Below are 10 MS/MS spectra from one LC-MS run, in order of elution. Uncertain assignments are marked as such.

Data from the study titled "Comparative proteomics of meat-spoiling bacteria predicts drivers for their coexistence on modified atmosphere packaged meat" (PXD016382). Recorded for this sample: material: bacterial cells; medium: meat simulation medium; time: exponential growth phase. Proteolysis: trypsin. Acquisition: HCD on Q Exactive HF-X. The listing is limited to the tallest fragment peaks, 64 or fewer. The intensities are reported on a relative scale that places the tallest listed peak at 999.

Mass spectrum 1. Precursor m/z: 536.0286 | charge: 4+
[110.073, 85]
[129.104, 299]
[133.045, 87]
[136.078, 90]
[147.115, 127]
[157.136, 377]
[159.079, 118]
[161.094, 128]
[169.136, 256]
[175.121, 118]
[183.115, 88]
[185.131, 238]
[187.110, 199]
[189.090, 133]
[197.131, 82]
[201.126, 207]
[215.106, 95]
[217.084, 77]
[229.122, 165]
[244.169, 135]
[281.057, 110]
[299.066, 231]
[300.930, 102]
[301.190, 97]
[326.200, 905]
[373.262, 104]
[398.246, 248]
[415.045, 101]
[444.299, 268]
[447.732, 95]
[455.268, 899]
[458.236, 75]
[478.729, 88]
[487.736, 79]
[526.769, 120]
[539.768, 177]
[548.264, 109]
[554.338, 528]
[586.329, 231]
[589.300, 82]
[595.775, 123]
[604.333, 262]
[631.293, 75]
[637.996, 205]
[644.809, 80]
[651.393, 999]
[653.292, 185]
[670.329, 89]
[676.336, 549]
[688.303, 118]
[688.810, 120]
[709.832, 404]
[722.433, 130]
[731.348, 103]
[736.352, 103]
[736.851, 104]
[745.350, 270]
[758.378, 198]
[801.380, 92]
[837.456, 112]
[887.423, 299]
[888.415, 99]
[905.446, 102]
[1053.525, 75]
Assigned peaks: {"y1": 147.115, "y2": 244.169, "y3": 301.190, "y4": 398.246, "y5": 455.268, "y6": 554.338, "y7": 651.393, "y7 2+": 326.200, "y8": 722.433, "y9": 837.456, "y11": 1053.525, "y19 3+": 637.996, "y20 3+": 676.336, "b2": 229.122, "b7": 801.380, "b8": 888.415, "b13 2+": 709.832, "b14 2+": 745.350, "y1-H2O": 129.104, "b14-H2O 2+": 736.352, "a2": 201.126, "internal AS": 159.079, "internal PV-CO": 169.136, "internal SV": 187.110, "internal SE-CO": 189.090, "internal PV": 197.131, "internal SE": 217.084, "b14-H2O 2+ M+1": 736.851}
Proposed peptides:
#1 IDSVRDDSKASEDAPVGPGPK selected as M+1 (confidence 99%)
Monoisotopic mass: 2139.0444 Da
Matched intensity: 60%
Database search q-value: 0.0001

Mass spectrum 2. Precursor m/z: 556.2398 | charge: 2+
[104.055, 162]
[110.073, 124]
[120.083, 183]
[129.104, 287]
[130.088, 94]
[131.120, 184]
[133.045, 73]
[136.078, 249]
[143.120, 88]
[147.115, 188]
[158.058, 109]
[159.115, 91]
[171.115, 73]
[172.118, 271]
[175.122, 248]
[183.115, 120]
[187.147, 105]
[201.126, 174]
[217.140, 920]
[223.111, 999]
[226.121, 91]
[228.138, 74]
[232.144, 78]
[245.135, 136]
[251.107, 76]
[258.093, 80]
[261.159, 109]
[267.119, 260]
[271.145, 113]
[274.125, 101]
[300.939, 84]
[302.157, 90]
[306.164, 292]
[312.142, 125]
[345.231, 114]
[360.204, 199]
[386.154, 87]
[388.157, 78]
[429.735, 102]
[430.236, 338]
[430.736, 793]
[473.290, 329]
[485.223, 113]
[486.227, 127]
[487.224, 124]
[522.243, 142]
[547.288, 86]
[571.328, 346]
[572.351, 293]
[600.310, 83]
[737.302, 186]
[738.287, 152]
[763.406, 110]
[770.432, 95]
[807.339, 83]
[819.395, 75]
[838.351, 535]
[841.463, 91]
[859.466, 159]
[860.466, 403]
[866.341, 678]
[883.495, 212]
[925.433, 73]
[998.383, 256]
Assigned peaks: {"y1": 175.122, "y2": 306.164, "y6": 738.287, "y8": 866.341, "b2": 245.135, "b3": 302.157, "a2": 217.140, "immonium M": 104.055}
Proposed peptides:
#1 MIGASDDDMR selected as M+1 (confidence 60%)

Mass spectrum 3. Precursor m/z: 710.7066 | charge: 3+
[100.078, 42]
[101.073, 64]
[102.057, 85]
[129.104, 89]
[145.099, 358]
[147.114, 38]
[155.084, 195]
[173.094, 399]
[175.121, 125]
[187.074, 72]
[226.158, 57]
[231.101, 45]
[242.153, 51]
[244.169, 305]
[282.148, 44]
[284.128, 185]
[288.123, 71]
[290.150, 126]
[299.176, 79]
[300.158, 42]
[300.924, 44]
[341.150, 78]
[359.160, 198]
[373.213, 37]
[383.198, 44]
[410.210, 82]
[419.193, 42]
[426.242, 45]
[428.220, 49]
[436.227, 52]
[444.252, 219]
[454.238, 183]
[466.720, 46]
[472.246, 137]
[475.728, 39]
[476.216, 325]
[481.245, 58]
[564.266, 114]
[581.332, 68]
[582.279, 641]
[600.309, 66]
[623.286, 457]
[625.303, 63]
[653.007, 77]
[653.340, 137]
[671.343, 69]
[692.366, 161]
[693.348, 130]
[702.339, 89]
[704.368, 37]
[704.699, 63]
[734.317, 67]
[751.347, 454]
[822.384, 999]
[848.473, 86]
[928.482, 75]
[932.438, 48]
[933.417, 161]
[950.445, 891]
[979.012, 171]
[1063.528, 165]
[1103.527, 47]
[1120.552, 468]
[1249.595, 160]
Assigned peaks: {"y1": 147.114, "y2": 244.169, "y15 2+": 848.473, "y16 2+": 928.482, "y17 2+": 979.012, "y17 3+": 653.007, "b2": 173.094, "y1-H2O": 129.104, "y2-H2O": 226.158, "b2-H2O": 155.084, "a2": 145.099, "precursor-H2O 3+": 704.368, "precursor-NH3 3+": 704.699, "immonium E": 102.057, "y17 3+ M+1": 653.340}
Proposed peptides:
#1 TATC[+57.0215]SALHGYKLENEPIPK selected as M+1 (confidence 65%)

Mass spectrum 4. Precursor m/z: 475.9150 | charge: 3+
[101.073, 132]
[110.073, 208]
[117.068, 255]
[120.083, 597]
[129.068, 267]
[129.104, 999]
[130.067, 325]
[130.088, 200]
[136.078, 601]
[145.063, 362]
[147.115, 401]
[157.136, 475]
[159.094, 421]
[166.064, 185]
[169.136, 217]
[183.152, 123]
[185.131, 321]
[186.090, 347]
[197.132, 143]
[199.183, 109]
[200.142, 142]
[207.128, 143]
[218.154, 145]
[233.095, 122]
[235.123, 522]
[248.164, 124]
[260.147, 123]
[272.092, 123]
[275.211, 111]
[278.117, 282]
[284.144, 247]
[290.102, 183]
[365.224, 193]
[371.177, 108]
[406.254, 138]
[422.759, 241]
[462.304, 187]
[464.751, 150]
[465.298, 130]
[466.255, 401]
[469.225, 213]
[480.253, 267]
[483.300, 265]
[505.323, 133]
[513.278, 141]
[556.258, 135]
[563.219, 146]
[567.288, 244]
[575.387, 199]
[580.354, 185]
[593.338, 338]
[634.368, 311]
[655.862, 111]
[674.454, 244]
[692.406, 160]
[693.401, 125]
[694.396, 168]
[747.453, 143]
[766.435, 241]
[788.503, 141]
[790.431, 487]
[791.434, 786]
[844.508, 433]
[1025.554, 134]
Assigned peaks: {"y1": 147.115, "y2": 275.211, "y3": 406.254, "y4": 505.323, "y5": 634.368, "y6": 747.453, "y7": 844.508, "y7 2+": 422.759, "b2": 145.063, "y1-H2O": 129.104, "y1-NH3": 130.088, "y6-H2O 2+": 365.224, "b6-H2O": 563.219, "a2": 117.068, "internal SSD-H2O": 272.092, "internal SSD": 290.102, "immonium F": 120.083}
Proposed peptides:
#1 SGSSDFPIEVMKK selected as M+1 (confidence 99%)
Monoisotopic mass: 1423.7017 Da
Matched intensity: 31%
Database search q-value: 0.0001

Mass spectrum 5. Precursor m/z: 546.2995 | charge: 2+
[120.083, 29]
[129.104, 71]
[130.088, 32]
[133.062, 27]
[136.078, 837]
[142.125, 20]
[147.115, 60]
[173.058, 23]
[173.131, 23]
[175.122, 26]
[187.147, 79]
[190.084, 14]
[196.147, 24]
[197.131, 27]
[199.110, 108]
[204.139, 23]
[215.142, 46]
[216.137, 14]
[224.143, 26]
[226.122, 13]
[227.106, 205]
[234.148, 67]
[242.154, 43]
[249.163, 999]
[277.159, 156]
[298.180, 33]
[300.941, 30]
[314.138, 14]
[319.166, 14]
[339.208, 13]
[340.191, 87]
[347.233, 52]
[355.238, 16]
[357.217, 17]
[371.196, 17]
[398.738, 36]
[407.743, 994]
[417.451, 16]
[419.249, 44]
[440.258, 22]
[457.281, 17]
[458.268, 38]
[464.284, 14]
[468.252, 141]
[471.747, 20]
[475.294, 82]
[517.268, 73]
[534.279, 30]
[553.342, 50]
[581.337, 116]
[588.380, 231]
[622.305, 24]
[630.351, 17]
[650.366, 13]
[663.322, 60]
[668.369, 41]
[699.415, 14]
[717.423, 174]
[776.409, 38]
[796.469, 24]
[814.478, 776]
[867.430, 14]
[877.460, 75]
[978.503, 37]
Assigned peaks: {"y1": 175.122, "y3": 419.249, "y4": 534.279, "y5": 663.322, "y6": 776.409, "y7": 877.460, "y8": 978.503, "b2": 215.142, "b2-H2O": 197.131, "b3-H2O": 298.180, "a2": 187.147}
Proposed peptides:
#1 ITTLEN[+0.9840]MIR (confidence 90%)
Monoisotopic mass: 1090.5692 Da
Matched intensity: 8%
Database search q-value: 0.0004

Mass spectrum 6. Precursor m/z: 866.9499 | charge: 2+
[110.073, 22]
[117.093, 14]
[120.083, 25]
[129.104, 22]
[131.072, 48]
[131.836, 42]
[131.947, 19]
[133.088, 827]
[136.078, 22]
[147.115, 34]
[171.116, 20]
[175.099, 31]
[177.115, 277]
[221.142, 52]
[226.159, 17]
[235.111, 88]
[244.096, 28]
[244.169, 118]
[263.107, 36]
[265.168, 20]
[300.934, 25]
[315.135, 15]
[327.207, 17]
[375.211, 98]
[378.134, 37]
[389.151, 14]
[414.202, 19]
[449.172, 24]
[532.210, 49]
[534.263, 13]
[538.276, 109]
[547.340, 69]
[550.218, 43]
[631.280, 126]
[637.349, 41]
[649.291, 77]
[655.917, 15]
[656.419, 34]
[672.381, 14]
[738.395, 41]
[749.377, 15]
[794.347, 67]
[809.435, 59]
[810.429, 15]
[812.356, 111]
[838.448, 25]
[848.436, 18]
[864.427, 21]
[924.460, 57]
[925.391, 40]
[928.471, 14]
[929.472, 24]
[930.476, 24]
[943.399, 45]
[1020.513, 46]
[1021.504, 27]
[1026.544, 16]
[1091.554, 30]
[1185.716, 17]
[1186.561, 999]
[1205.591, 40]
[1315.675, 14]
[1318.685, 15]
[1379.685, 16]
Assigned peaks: {"y1": 147.115, "y7": 864.427, "y9": 1020.513, "y10": 1091.554, "y11": 1205.591, "y12": 1318.685, "b2": 171.116, "b4": 414.202, "y1-H2O": 129.104}
Proposed peptides:
#1 VADQLNAGVDSSWLEK selected as M+1 (confidence 90%)
Monoisotopic mass: 1730.8475 Da
Matched intensity: 6%
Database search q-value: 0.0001

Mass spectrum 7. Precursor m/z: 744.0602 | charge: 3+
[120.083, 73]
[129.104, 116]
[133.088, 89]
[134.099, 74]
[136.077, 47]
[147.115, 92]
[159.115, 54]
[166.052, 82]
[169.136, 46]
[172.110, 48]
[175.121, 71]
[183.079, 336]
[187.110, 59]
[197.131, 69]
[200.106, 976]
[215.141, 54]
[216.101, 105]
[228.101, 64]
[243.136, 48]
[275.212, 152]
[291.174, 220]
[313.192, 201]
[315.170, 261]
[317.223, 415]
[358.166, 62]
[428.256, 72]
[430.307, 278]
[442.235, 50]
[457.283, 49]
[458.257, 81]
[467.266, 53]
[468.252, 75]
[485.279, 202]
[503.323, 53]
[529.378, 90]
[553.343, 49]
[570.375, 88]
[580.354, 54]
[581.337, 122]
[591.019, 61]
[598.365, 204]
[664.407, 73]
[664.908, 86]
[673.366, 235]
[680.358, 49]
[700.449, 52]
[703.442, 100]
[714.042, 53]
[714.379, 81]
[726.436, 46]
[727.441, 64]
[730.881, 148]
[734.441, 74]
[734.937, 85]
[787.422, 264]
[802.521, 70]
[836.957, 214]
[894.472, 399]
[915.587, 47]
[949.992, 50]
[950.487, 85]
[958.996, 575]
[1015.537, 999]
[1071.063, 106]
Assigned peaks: {"y1": 175.121, "y7 2+": 458.257, "y11 2+": 673.366, "y12 2+": 730.881, "y13 2+": 787.422, "y14 2+": 836.957, "y15 2+": 894.472, "y16 2+": 958.996, "y17 2+": 1015.537, "b2": 200.106, "b3": 313.192, "b4": 442.235, "y16-H2O 2+": 949.992, "y16-NH3 2+": 950.487, "y18-NH3 2+": 1071.063, "b2-NH3": 183.079, "a2": 172.110, "internal TL-H2O": 197.131, "internal TL": 215.141, "internal LE": 243.136, "internal LED": 358.166}
Proposed peptides:
#1 AQLEDVLDTLTDREENVLR selected as M+1 (confidence 99%)
Monoisotopic mass: 2228.1285 Da
Matched intensity: 54%
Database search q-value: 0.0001

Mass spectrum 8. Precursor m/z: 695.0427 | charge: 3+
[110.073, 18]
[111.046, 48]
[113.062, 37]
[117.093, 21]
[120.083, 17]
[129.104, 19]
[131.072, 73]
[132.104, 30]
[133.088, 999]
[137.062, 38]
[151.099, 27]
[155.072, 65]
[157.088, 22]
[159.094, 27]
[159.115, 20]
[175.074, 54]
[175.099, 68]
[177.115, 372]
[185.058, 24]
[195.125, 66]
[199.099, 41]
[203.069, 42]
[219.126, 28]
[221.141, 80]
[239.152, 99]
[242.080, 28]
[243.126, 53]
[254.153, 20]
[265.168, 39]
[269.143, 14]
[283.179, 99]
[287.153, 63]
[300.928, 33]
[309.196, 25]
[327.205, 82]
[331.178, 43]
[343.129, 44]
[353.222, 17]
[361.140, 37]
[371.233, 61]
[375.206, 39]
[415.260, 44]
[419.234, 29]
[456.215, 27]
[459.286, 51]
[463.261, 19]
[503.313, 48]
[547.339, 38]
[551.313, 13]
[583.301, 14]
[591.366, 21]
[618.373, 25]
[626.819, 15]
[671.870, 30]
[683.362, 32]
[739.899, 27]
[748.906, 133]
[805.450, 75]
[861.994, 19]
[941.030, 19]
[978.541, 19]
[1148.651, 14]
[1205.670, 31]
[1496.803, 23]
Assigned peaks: {"y1": 132.104, "y8": 978.541, "y10": 1148.651, "y11": 1205.670, "y12 2+": 671.870, "y14": 1496.803, "y14 2+": 748.906, "y15 2+": 805.450, "y16 2+": 861.994, "y18 2+": 941.030, "b2": 203.069, "b4": 361.140, "y14-H2O 2+": 739.899, "b2-H2O": 185.058, "b3-H2O": 242.080, "b4-H2O": 343.129, "b5-H2O": 456.215, "a2": 175.074, "immonium H": 110.073, "immonium F": 120.083}
Proposed peptides:
#1 DSGTILPGHGGILDRFDSLL (confidence 90%)
Monoisotopic mass: 2082.0746 Da
Matched intensity: 19%
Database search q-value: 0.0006
Termini: one end was not made by the enzyme

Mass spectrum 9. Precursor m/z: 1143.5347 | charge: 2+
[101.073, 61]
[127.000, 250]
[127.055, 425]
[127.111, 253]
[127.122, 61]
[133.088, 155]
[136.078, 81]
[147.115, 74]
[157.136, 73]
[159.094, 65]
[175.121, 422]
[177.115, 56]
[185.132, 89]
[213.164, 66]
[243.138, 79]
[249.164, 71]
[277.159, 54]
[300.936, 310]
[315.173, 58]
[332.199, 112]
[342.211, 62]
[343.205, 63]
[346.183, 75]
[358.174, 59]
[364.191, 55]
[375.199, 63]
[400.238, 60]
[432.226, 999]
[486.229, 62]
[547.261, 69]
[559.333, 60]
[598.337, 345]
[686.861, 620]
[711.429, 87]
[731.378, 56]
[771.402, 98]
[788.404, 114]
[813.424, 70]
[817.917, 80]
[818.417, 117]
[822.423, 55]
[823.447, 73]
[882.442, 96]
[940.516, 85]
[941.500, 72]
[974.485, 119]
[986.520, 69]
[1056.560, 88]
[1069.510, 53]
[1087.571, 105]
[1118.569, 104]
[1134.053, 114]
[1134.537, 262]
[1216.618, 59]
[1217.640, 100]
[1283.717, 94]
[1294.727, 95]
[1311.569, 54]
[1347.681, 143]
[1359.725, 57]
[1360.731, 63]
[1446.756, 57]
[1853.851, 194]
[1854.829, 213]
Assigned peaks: {"y1": 175.121, "y3": 432.226, "y4": 547.261, "y6": 731.378, "y7": 788.404, "y8": 974.485, "y9": 1087.571, "y10": 1216.618, "y11 2+": 686.861, "y13 2+": 817.917, "y14 2+": 882.442, "b10": 1311.569, "b15": 1853.851, "precursor-NH3 2+": 1134.537, "internal IDQE": 486.229, "immonium Q": 101.073, "immonium W": 159.094, "y13 2+ M+1": 818.417}
Proposed peptides:
#1 MNFEEFDRELWGAIDQER selected as M+1 (confidence 90%)
Monoisotopic mass: 2284.0219 Da
Matched intensity: 42%
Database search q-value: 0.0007

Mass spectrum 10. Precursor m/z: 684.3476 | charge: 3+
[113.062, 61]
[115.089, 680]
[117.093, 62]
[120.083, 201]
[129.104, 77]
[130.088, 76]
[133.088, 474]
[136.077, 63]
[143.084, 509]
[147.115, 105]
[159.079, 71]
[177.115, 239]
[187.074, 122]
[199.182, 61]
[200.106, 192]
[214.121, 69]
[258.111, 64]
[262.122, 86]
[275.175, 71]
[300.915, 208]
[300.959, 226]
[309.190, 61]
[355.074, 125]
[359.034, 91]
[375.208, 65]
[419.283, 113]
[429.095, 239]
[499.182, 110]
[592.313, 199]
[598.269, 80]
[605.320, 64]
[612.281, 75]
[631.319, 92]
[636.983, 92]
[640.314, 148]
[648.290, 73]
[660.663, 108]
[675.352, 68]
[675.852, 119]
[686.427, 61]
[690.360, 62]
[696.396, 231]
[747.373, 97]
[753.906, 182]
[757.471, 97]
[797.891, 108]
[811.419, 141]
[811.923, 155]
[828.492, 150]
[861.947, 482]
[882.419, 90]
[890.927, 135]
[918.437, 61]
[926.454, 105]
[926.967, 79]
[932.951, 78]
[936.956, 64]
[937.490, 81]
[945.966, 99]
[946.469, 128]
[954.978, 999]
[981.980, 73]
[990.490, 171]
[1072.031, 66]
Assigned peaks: {"y1": 147.115, "y2": 275.175, "y7": 686.427, "y8": 757.471, "y14 2+": 696.396, "y15 2+": 753.906, "y16 2+": 811.419, "y17 2+": 861.947, "y18 2+": 926.454, "y19 2+": 954.978, "y20 2+": 990.490, "y20 3+": 660.663, "b2": 143.084, "b3": 200.106, "y1-H2O": 129.104, "y1-NH3": 130.088, "y19-H2O 2+": 945.966, "y19-NH3 2+": 946.469, "y20-NH3 2+": 981.980, "a2": 115.089, "internal GE-CO": 159.079, "internal GE": 187.074, "internal AGE": 258.111, "y16 2+ M+1": 811.923}
Proposed peptides:
#1 AAGETDDLGELLAAGLAGIQK + a calcium ion in place of two protons (+37.947 Da) (site open) (confidence 90%)